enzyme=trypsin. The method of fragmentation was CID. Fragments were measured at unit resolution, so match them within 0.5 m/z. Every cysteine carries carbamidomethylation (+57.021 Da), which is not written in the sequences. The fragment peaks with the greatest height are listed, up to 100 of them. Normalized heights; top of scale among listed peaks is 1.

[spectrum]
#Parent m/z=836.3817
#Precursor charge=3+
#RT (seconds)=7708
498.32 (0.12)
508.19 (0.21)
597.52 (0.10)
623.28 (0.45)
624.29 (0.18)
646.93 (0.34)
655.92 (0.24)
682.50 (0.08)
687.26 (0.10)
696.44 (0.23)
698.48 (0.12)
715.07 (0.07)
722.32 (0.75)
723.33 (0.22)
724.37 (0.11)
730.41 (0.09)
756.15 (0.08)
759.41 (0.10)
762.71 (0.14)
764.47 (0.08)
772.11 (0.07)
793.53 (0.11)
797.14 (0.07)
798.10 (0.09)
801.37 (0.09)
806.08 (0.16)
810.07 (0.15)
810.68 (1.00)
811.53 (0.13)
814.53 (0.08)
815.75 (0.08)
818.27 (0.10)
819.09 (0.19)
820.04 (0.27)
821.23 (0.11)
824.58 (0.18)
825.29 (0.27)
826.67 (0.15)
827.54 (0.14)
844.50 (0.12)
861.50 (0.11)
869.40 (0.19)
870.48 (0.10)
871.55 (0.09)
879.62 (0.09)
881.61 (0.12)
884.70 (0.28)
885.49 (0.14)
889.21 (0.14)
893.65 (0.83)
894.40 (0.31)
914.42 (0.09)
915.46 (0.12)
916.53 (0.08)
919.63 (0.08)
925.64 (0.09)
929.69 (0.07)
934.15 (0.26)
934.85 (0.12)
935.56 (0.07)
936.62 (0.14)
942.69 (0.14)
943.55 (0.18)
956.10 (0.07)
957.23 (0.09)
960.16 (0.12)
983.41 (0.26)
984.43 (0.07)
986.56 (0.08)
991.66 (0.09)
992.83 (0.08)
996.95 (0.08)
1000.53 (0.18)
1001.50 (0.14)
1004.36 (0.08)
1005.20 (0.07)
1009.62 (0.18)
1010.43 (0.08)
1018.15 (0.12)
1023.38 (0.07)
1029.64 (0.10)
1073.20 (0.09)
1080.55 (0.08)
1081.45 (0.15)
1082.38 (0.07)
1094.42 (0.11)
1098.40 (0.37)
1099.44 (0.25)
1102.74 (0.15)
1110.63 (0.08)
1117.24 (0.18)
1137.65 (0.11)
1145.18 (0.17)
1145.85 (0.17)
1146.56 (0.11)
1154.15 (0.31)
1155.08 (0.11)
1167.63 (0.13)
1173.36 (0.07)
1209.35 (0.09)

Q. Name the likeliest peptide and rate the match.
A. TVEAVDQHDVDTVDNFVDGFER - 0.99

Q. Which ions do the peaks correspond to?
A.
m/z 498.32: b9^2+
m/z 508.19: y4
m/z 623.28: y5
m/z 624.29: y5 M+1
m/z 646.93: b12-H2O^2+
m/z 655.92: b12^2+
m/z 722.32: y6
m/z 723.33: y6 M+1
m/z 814.53: y14^2+
m/z 820.04: b15^2+
m/z 869.40: y7
m/z 870.48: y7 M+1
m/z 893.65: b16^2+
m/z 983.41: y8
m/z 984.43: y8 M+1
m/z 1000.53: b18^2+
m/z 1004.36: y17^2+
m/z 1094.42: b10
m/z 1098.40: y9
m/z 1099.44: y9 M+1
m/z 1102.74: b20^2+
m/z 1154.15: y20^2+

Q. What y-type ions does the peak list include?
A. y4, y5, y6, y7, y8, y9, y14, y17 and y20.

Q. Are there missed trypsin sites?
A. It has none.

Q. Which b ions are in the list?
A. b9, b10, b12, b15, b16, b18 and b20.

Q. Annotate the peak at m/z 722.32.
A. For m/z 722.32, the assignment is y6: the last 6 residues (VDGFER), charge 1+.